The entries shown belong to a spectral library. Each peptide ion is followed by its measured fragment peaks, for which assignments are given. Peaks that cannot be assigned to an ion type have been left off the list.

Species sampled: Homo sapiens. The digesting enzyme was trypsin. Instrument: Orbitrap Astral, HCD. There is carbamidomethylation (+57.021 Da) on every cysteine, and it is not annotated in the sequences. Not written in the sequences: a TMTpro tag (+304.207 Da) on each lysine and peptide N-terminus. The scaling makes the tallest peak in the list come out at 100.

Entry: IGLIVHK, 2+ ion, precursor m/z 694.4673
110.071=28 Imm-H
171.113=8 internal GL
305.213=17 tag ion
390.303=22 a1
418.300=26 b1
451.317=58 y1
560.405=10 a3
588.400=100 b3
687.447=25 y3
701.487=29 b4
800.549=29 b5
937.606=10 b6
Assignment confidence: 85%

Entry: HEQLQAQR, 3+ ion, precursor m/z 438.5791
110.071=62 Imm-H
112.086=29 Imm-R-17
175.118=60 y1
221.639=61 b1(2+)
286.163=45 b2(2+)
303.175=13 y2
350.190=100 b3(2+)
374.215=45 y3
406.734=22 b4(2+)
414.277=16 a1
436.736=16 y7(2+)
442.271=66 b1
462.242=17 b5-17(2+)
485.247=20 y4-17
502.272=81 y4
571.316=39 b2
615.357=40 y5
726.385=14 y6-17
743.412=24 y6
872.444=24 y7
Assignment confidence: 99%

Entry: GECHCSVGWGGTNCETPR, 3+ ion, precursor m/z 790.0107
110.071=100 Imm-H
255.144=16 y2-17
272.170=41 y2
394.689=23 b4(2+)
474.702=15 b5(2+)
484.195=19 internal HCSV
487.215=17 y9-18(2+)
491.276=19 b2
509.210=85 b6-18(2+)
518.216=15 b6(2+)
596.263=40 b8(2+)
623.314=16 a3
651.305=50 b3
930.882=18 y16-17(2+)
991.421=47 y9
1177.509=32 y10
1234.524=79 y11
1420.642=35 y13
1580.685=23 y14
Assignment confidence: 99%